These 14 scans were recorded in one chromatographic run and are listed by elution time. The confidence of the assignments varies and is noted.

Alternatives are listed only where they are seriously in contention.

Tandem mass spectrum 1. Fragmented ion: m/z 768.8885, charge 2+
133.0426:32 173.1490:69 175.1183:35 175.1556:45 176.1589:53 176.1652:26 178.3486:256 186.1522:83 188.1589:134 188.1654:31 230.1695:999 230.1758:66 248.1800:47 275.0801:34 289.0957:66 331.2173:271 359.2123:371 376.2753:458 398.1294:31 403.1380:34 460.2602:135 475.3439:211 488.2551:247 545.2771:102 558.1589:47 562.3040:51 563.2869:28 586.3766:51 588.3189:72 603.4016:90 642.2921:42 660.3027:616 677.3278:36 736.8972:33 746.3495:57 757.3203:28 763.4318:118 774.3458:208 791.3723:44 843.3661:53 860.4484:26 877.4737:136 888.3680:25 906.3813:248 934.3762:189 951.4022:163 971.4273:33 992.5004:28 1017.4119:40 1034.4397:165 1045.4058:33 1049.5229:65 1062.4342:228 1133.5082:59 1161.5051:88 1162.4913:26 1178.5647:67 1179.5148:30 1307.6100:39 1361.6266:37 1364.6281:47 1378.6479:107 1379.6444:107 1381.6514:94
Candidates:
1. (+229.16)-EEGDNC(+57.02)QVK(+229.16) - 0.99
Mods: a TMT 6/10/11-plex tag on the N-terminus, carbamidomethylation on C6 and a TMT 6/10/11-plex tag on K9
Molecular formula: C57[13C]8H107N15[15N]2O23S
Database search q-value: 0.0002
Protein match: Cation-independent mannose-6-phosphate receptor (Igf2r, Q07113)
Residues: 1215-1223
Peak labels:
376.2753,y1
475.3439,y2
603.4016,y3
763.4318,y4
877.4737,y5
992.5004,y6
1049.5229,y7
1178.5647,y8
359.2123,b1
488.2551,b2
545.2771,b3
660.3027,b4
774.3458,b5
934.3762,b6
1062.4342,b7
1161.5051,b8
586.3766,y3-NH3
860.4484,y5-NH3
642.2921,b4-H2O
757.3203,b5-NH3
1045.4058,b7-NH3
331.2173,a1
460.2602,a2
746.3495,a5
906.3813,a6
1034.4397,a7
1133.5082,a8
275.0801,int. NC(+57.02)
289.0957,int. C(+57.02)Q
403.1380,int. NC(+57.02)Q
133.0426,imm. C(cam)
230.1695,intact tag

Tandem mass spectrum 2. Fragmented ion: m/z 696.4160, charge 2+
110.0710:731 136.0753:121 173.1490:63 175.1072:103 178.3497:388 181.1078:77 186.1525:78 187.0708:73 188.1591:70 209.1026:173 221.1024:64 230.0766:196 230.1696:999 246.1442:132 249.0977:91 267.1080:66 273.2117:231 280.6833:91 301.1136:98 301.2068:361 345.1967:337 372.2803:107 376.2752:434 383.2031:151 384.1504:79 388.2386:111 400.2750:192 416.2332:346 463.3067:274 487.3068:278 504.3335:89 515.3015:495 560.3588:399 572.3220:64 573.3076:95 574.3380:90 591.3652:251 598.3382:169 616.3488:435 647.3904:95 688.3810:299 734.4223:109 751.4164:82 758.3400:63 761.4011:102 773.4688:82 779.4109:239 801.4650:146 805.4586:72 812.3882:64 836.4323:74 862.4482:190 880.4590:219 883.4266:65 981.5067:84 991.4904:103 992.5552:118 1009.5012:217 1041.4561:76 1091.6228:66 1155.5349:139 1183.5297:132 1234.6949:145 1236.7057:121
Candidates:
1. (+229.16)-AVSSNISQK(+229.16) - 0.99
Mods: a TMT 6/10/11-plex tag on the N-terminus and a TMT 6/10/11-plex tag on K9
Molecular formula: C54[13C]8H108N14[15N]2O19
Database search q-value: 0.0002
Protein match: Intermembrane lipid transfer protein VPS13C (VPS13C, Q709C8)
Residues: 1586-1594
Peak labels:
376.2752,y1
504.3335,y2
591.3652,y3
992.5552,y7
1091.6228,y8
301.2068,b1
400.2750,b2
487.3068,b3
574.3380,b4
688.3810,b5
801.4650,b6
273.2117,a1
372.2803,a2
773.4688,a6
230.1696,intact tag

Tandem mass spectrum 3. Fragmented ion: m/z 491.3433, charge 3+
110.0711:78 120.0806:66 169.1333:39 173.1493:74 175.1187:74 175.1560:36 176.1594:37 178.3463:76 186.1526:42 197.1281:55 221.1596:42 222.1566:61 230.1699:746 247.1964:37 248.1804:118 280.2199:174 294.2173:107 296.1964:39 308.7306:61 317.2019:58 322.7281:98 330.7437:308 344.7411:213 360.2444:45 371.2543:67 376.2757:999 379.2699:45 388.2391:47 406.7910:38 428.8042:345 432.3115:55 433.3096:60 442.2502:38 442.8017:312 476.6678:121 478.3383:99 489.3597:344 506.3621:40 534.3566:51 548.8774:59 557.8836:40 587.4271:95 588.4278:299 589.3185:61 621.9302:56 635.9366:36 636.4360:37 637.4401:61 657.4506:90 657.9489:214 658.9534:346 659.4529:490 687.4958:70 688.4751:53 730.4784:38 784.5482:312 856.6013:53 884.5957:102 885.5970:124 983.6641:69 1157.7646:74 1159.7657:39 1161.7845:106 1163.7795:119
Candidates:
1. (+229.16)-K(+229.16)TPVVLK(+229.16) - 0.99
Mods: a TMT 6/10/11-plex tag on the N-terminus, a TMT 6/10/11-plex tag on K1 and a TMT 6/10/11-plex tag on K7
Molecular formula: C61[13C]12H129N12[15N]3O15
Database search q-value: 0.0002
Protein match: Nucleoside diphosphate phosphatase ENTPD5 (ENTPD5, O75356)
Residues: 122-128
Peak labels:
376.2757,y1
489.3597,y2
588.4278,y3
687.4958,y4
784.5482,y5
885.5970,y6
587.4271,b1
294.2173,b1²⁺
688.4751,b2
344.7411,b2²⁺
884.5957,b4
442.8017,b4²⁺
983.6641,b5
548.8774,b6²⁺
856.6013,a4
296.1964,int. PVV
230.1699,intact tag

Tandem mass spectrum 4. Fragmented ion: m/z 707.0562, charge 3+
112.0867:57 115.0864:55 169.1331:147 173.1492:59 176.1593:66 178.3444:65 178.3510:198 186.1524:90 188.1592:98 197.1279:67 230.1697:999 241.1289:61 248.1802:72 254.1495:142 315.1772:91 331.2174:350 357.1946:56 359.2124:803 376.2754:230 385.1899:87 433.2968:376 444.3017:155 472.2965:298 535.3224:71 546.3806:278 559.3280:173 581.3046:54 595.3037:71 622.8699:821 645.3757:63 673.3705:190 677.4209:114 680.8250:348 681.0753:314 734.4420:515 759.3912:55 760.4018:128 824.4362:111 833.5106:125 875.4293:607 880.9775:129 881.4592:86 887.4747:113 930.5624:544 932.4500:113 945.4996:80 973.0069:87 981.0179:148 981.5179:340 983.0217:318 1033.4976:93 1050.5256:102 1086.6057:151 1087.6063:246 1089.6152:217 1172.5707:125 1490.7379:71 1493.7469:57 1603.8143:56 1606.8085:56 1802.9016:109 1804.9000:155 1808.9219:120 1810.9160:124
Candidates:
1. (+229.16)-EISNSDGTRPVGMLGK(+229.16) - 0.99
Mods: a TMT 6/10/11-plex tag on the N-terminus and a TMT 6/10/11-plex tag on K16
Molecular formula: C84[13C]8H157N23[15N]2O29S
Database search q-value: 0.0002
Protein match: Pre-mRNA-splicing factor RBM22 (RBM22, Q9NW64)
Residues: 124-139
Peak labels:
376.2754,y1
433.2968,y2
546.3806,y3
677.4209,y4
734.4420,y5
833.5106,y6
930.5624,y7
622.8699,y10²⁺
824.4362,y14²⁺
880.9775,y15²⁺
359.2124,b1
472.2965,b2
559.3280,b3
673.3705,b4
760.4018,b5
875.4293,b6
932.4500,b7
1033.4976,b8
595.3037,b9²⁺
535.3224,y8-NH3²⁺
1172.5707,b9-NH3
331.2174,a1
444.3017,a2
645.3757,a4
169.1331,int. PV-CO
197.1279,int. PV
254.1495,int. PVG
315.1772,int. GTR
385.1899,int. PVGM
112.0867,imm. R-NH3
230.1697,intact tag

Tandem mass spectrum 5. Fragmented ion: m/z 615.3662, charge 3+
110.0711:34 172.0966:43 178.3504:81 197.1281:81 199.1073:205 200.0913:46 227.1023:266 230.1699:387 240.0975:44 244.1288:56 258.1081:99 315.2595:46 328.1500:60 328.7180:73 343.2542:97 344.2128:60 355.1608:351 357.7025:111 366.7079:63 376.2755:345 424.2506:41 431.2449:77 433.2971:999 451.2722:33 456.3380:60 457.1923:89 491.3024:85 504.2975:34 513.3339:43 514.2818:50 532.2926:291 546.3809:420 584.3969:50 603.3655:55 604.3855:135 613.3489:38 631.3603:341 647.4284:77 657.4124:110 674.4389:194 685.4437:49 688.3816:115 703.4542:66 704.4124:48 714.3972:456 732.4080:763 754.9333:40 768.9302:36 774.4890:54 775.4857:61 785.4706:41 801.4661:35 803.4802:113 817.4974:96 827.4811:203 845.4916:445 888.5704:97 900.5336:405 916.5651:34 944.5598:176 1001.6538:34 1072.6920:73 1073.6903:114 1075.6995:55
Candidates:
1. (+229.16)-NSTVTLVPEQIGK(+229.16) - 0.99
Mods: a TMT 6/10/11-plex tag on the N-terminus and a TMT 6/10/11-plex tag on K13
Molecular formula: C76[13C]8H144N18[15N]2O25
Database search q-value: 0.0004
Protein match: TOM1-like protein 1 (TOM1L1, O75674)
Residues: 192-204
Peak labels:
376.2755,y1
433.2971,y2
546.3809,y3
674.4389,y4
803.4802,y5
900.5336,y6
344.2128,b1
431.2449,b2
532.2926,b3
631.3603,b4
732.4080,b5
845.4916,b6
944.5598,b7
657.4124,y4-NH3
785.4706,y5-H2O
491.3024,y7-H2O²⁺
514.2818,b3-H2O
613.3489,b4-H2O
714.3972,b5-H2O
827.4811,b6-H2O
504.2975,a3
603.3655,a4
704.4124,a5
817.4974,a6
916.5651,a7
197.1281,int. VP
199.1073,int. PE-CO
227.1023,int. PE
240.0975,int. EQ-H2O
258.1081,int. EQ
355.1608,int. PEQ
230.1699,intact tag
Probably co-isolated: (+229.16)-LLQTIGK(+229.16) [z=2] - b2 456.3380, b3 584.3969, y4 647.4284, b4 685.4437, y5 775.4857, y6 888.5704

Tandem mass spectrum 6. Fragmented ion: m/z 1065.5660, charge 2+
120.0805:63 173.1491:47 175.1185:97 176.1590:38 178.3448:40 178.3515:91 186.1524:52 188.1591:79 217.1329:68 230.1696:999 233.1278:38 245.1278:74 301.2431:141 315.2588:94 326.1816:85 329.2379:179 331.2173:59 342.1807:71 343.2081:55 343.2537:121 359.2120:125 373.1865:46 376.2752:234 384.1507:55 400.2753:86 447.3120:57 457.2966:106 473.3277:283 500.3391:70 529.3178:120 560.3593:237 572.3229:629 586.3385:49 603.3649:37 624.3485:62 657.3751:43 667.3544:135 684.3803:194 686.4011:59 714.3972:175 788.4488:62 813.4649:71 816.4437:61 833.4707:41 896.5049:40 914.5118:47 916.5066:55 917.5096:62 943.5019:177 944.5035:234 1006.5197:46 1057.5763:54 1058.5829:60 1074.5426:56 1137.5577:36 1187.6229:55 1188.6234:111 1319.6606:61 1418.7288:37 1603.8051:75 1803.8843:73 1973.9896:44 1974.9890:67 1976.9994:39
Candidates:
1. (+229.16)-ELGQGSFGMVYEGVAK(+229.16) - 0.90
Mods: a TMT 6/10/11-plex tag on the N-terminus and a TMT 6/10/11-plex tag on K16
Molecular formula: C90[13C]8H154N20[15N]2O28S
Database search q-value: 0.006
Peak labels:
376.2752,y1
447.3120,y2
359.2120,b1
529.3178,b3
657.3751,b4
714.3972,b5
331.2173,a1
686.4011,a5
120.0805,imm. F
230.1696,intact tag
Probably co-isolated: (+229.16)-VAEGQVTC(+57.02)PYLPPFPAR [z=2] - y1 175.1185, y3 343.2081, b2 400.2753, b4 586.3385, y6 684.3803, b6 813.4649, b7 914.5118, y9 1057.5763, b8 1074.5426

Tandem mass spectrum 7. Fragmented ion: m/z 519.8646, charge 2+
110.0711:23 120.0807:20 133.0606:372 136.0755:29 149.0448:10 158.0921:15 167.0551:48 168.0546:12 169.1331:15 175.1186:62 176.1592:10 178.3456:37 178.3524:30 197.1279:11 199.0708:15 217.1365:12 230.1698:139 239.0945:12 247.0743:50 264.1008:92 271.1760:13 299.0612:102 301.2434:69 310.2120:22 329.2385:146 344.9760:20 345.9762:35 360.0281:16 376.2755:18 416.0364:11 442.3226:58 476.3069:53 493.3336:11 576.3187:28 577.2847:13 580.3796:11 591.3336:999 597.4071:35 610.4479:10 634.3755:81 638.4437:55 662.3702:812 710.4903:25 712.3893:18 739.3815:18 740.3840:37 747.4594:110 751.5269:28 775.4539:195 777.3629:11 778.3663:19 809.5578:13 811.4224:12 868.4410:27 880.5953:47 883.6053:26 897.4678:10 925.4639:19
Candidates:
1. (+229.16)-VIPVLLR - 0.85
2. anything else - 0.15
Mods: a TMT 6/10/11-plex tag on the N-terminus
Molecular formula: C47[13C]4H92N11[15N]O10
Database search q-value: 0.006
Protein match: Protein-associating with the carboxyl-terminal domain of ezrin (Scyl3, Q9DBQ7)
Residues: 338-344
Peak labels:
175.1186,y1
597.4071,y5
710.4903,y6
329.2385,b1
442.3226,b2
638.4437,b4
751.5269,b5
158.0921,y1-NH3
271.1760,y2-NH3
580.3796,y5-NH3
301.2434,a1
610.4479,a4
230.1698,intact tag

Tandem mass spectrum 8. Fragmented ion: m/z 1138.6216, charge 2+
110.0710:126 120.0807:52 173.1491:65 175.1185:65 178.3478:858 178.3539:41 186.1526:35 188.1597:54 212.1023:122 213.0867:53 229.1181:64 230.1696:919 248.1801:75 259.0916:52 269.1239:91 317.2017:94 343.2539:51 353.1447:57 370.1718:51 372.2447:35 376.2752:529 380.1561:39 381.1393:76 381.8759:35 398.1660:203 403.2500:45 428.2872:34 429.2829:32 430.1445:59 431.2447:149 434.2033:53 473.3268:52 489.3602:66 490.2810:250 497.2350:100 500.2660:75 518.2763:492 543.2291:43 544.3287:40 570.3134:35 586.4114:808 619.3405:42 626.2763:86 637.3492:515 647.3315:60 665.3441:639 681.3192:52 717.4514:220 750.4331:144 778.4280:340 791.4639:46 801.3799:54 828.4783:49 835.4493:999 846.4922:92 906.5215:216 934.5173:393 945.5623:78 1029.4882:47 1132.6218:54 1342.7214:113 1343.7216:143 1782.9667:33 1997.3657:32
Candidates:
1. (+229.16)-SNSFIGVPNGEVEMPLK(+229.16) - 0.99
Mods: a TMT 6/10/11-plex tag on the N-terminus and a TMT 6/10/11-plex tag on K17
Molecular formula: C96[13C]8H168N22[15N]2O30S
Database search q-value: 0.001
Protein match: Tudor domain-containing protein 3 (TDRD3, Q9H7E2)
Residues: 487-503
Peak labels:
376.2752,y1
489.3602,y2
586.4114,y3
717.4514,y4
846.4922,y5
945.5623,y6
1342.7214,y10
317.2017,b1
431.2447,b2
518.2763,b3
665.3441,b4
778.4280,b5
835.4493,b6
934.5173,b7
828.4783,y5-H2O
500.2660,b3-H2O
647.3315,b4-H2O
403.2500,a2
490.2810,a3
637.3492,a4
750.4331,a5
906.5215,a7
212.1023,int. PN
229.1181,int. EV
269.1239,int. PNG
398.1660,int. PNGE
497.2350,int. PNGEV
626.2763,int. PNGEVE
120.0807,imm. F
230.1696,intact tag
1343.7216,y10 M+1

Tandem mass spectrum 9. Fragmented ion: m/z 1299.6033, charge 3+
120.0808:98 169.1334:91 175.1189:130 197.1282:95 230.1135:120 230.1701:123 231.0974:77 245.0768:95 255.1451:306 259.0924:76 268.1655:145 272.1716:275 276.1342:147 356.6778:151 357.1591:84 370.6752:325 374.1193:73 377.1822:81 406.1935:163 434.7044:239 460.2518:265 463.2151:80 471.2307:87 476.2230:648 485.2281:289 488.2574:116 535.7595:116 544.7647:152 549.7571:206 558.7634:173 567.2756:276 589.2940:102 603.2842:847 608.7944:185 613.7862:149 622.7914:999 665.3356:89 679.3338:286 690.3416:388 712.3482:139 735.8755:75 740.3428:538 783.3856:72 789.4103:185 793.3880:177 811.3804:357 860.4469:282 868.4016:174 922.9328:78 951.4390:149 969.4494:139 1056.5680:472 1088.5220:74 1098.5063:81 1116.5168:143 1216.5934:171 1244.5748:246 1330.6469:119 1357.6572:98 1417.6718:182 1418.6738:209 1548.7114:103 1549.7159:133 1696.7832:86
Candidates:
1. (+229.16)-EEDHAGTFQIIDEEETQFMSNC(+57.02)PVAVTESTPR - 0.90
Mods: a TMT 6/10/11-plex tag on the N-terminus and carbamidomethylation on C22
Molecular formula: C162[13C]4H255N42[15N]O61S2
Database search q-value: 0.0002
Peak labels:
175.1189,y1
272.1716,y2
460.2518,y4
589.2940,y5
690.3416,y6
789.4103,y7
860.4469,y8
1056.5680,y10
1216.5934,y11
1330.6469,y12
1417.6718,y13
1548.7114,y14
488.2574,b2
603.2842,b3
740.3428,b4
370.6752,b4²⁺
811.3804,b5
406.1935,b5²⁺
868.4016,b6
434.7044,b6²⁺
969.4494,b7
485.2281,b7²⁺
1116.5168,b8
558.7634,b8²⁺
1244.5748,b9
622.7914,b9²⁺
1357.6572,b10
679.3338,b10²⁺
735.8755,b11²⁺
793.3880,b12²⁺
255.1451,y2-NH3
951.4390,b7-H2O
476.2230,b7-H2O²⁺
1098.5063,b8-H2O
549.7571,b8-H2O²⁺
613.7862,b9-H2O²⁺
712.3482,a4
783.3856,a5
1088.5220,a8
169.1334,int. PV-CO
197.1282,int. PV
230.1135,int. TQ
231.0974,int. ET
245.0768,int. ED
259.0924,int. EE
268.1655,int. PVA
276.1342,int. FQ
357.1591,int. C(+57.02)PV
374.1193,int. DEE
377.1822,int. TFQ
120.0808,imm. F
230.1701,intact tag
1418.6738,y13 M+1
1549.7159,y14 M+1

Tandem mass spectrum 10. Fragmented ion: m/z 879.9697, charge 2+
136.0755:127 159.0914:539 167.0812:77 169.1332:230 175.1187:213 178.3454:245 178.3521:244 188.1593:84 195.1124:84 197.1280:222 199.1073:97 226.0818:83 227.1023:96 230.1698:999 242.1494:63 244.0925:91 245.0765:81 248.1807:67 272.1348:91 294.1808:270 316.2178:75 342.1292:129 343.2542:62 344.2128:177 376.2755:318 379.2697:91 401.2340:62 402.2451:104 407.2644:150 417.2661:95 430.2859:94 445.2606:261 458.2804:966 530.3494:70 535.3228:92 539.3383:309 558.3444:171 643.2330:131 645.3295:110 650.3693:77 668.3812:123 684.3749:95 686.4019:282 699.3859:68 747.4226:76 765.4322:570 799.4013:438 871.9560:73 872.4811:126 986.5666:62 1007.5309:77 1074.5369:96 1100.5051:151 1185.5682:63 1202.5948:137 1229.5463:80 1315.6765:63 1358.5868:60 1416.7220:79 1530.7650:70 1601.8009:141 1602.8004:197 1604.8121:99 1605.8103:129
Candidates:
1. (+229.16)-NTIQWLENELNR - 0.99
Mods: a TMT 6/10/11-plex tag on the N-terminus
Molecular formula: C74[13C]4H124N21[15N]O24
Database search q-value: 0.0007
Peak labels:
175.1187,y1
402.2451,y3
645.3295,y5
344.2128,b1
445.2606,b2
558.3444,b3
686.4019,b4
872.4811,b5
272.1348,y2-NH3
316.2178,a1
417.2661,a2
530.3494,a3
159.0914,imm. W
230.1698,intact tag

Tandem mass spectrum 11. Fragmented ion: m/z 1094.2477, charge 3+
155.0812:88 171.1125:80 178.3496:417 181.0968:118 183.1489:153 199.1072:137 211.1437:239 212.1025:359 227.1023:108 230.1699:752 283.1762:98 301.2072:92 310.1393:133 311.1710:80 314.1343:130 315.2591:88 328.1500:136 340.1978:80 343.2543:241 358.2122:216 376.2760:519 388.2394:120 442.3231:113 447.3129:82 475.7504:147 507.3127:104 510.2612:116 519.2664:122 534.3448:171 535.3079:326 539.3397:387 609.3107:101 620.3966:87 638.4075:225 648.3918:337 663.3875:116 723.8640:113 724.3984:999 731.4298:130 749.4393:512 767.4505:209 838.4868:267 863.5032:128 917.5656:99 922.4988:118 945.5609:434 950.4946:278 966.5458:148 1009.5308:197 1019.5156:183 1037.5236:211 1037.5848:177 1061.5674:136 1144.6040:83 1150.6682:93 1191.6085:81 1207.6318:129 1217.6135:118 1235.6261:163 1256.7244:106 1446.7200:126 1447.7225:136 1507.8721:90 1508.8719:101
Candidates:
1. (+229.16)-ASFITPVPGGVGPMTVAMLM(+15.99)QSTVESAK(+229.16) - 0.35
2. (+229.16)-ASFITPVPGGVGPM(+15.99)TVAMLMQSTVESAK(+229.16) - 0.25
3. (+229.16)-ASFITPVPGGVGPMTVAM(+15.99)LMQSTVESAK(+229.16) - 0.25
The doubt is over which residue is modified.
Protein match: C-1-tetrahydrofolate synthase, cytoplasmic (MTHFD1, P11586)
Residues: 265-292
Peak labels, assuming the first:
376.2760,y1
447.3129,y2
534.3448,y3
663.3875,y4
863.5032,y6
301.2072,b1
388.2394,b2
535.3079,b3
648.3918,b4
749.4393,b5
945.5609,b7
1061.5674,y8-NH3
731.4298,b5-H2O
507.3127,a3
620.3966,a4
917.5656,a7
212.1025,int. PGG
311.1710,int. VPGG
230.1699,intact tag

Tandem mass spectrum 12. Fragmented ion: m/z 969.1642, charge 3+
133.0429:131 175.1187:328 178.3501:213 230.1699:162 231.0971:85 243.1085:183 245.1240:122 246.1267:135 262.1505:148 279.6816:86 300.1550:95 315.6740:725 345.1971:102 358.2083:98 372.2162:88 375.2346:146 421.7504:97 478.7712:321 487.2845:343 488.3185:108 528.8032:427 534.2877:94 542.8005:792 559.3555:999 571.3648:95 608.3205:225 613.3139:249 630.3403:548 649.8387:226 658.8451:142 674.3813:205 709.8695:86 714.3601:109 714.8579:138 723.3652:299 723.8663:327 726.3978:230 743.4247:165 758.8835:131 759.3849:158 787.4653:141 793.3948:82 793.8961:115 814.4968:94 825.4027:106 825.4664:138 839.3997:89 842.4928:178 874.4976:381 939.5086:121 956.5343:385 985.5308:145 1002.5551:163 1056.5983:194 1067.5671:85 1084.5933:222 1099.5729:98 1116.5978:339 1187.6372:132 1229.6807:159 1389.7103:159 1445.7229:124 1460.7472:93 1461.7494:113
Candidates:
1. (+229.16)-REDIVNQMTEAC(+57.02)LNQSLDALLSR - 0.99
Mods: a TMT 6/10/11-plex tag on the N-terminus and carbamidomethylation on C12
Molecular formula: C117[13C]4H206N35[15N]O42S2
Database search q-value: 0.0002
Protein match: Receptor-interacting serine/threonine-protein kinase 2 (RIPK2, O43353)
Residues: 444-466
Peak labels:
175.1187,y1
262.1505,y2
375.2346,y3
488.3185,y4
559.3555,y5
674.3813,y6
787.4653,y7
874.4976,y8
1002.5551,y9
1116.5978,y10
1229.6807,y11
1389.7103,y12
1460.7472,y13
759.3849,y20³⁺
630.3403,b3
315.6740,b3²⁺
743.4247,b4
372.2162,b4²⁺
842.4928,b5
421.7504,b5²⁺
956.5343,b6
478.7712,b6²⁺
1084.5933,b7
542.8005,b7²⁺
608.3205,b8²⁺
658.8451,b9²⁺
1445.7229,b10
723.3652,b10²⁺
758.8835,b11²⁺
245.1240,y2-NH3
358.2083,y3-NH3
985.5308,y9-NH3
1099.5729,y10-NH3
613.3139,b3-NH3
726.3978,b4-NH3
825.4664,b5-NH3
939.5086,b6-NH3
1067.5671,b7-NH3
534.2877,b7-NH3²⁺
649.8387,b9-H2O²⁺
714.3601,b10-H2O²⁺
714.8579,b10-NH3²⁺
814.4968,a5
1056.5983,a7
231.0971,int. TE
243.1085,int. NQ
300.1550,int. LDA
133.0429,imm. C(cam)
230.1699,intact tag
723.8663,b10²⁺ M+1
1461.7494,y13 M+1

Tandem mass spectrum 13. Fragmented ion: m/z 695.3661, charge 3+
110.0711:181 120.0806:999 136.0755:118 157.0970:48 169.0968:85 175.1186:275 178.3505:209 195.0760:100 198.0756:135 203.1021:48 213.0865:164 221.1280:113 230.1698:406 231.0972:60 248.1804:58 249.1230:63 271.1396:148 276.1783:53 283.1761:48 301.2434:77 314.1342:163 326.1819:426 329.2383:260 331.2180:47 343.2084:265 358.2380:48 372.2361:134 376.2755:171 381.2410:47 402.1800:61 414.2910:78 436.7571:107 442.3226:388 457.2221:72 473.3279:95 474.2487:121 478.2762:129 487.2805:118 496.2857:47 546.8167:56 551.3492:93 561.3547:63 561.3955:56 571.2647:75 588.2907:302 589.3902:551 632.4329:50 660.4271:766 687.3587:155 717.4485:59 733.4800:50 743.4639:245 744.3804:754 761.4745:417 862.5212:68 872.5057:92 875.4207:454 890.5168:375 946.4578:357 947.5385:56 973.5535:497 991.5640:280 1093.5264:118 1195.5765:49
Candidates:
1. (+229.16)-VLFATETFAMGVNMPAR - 0.99
Mods: a TMT 6/10/11-plex tag on the N-terminus
Molecular formula: C91[13C]4H151N22[15N]O25S2
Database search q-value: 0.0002
Peak labels:
175.1186,y1
343.2084,y3
474.2487,y4
588.2907,y5
687.3587,y6
744.3804,y7
875.4207,y8
946.4578,y9
1093.5264,y10
329.2383,b1
442.3226,b2
589.3902,b3
660.4271,b4
761.4745,b5
890.5168,b6
991.5640,b7
326.1819,y3-NH3
457.2221,y4-NH3
571.2647,y5-NH3
743.4639,b5-H2O
872.5057,b6-H2O
973.5535,b7-H2O
301.2434,a1
561.3955,a3
632.4329,a4
733.4800,a5
862.5212,a6
157.0970,int. GV
169.0968,int. PA
203.1021,int. TE-CO
213.0865,int. TE-H2O
221.1280,int. TF-CO
231.0972,int. TE
249.1230,int. TF
271.1396,int. GVN
402.1800,int. MGVN
120.0806,imm. F
230.1698,intact tag

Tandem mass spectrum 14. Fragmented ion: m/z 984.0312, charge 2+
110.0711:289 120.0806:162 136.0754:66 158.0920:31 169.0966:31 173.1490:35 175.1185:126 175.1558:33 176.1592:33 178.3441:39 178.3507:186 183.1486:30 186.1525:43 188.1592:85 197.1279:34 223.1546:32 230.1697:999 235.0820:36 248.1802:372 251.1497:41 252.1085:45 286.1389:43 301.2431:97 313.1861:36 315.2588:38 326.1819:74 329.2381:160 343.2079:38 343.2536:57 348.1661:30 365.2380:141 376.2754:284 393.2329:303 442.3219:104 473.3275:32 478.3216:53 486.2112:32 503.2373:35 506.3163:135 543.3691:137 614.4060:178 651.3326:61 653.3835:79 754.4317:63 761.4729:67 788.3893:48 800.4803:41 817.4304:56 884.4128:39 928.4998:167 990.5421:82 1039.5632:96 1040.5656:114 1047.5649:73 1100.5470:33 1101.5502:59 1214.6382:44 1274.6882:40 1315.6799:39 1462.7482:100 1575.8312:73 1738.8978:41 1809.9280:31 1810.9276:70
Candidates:
1. (+229.16)-YIFTLGDIAQLC(+57.02)PAR - 0.99
Mods: a TMT 6/10/11-plex tag on the N-terminus and carbamidomethylation on C12
Molecular formula: C87[13C]4H144N21[15N]O24S
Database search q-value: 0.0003
Protein match: Condensin-2 complex subunit D3 (NCAPD3, P42695)
Residues: 856-870
Peak labels:
175.1185,y1
343.2079,y3
503.2373,y4
928.4998,y8
1100.5470,y10
393.2329,b1
506.3163,b2
653.3835,b3
754.4317,b4
1039.5632,b7
158.0920,y1-NH3
326.1819,y3-NH3
486.2112,y4-NH3
365.2380,a1
478.3216,a2
286.1389,int. LGD
313.1861,int. IAQ
120.0806,imm. F
136.0754,imm. Y
230.1697,intact tag
1040.5656,b7 M+1

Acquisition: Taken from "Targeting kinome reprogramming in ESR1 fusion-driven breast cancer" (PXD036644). The study's record names Homo sapiens and Mus musculus. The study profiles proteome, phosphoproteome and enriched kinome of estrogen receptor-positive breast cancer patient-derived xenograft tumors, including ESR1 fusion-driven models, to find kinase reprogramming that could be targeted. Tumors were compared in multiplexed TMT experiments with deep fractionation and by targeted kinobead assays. Sample details: material: patient-derived xenograft tumor; clinical group: ER-positive breast cancer; fraction: 05. enzyme=trypsin. Fragment spectra were generated by HCD and measured on LTQ Orbitrap.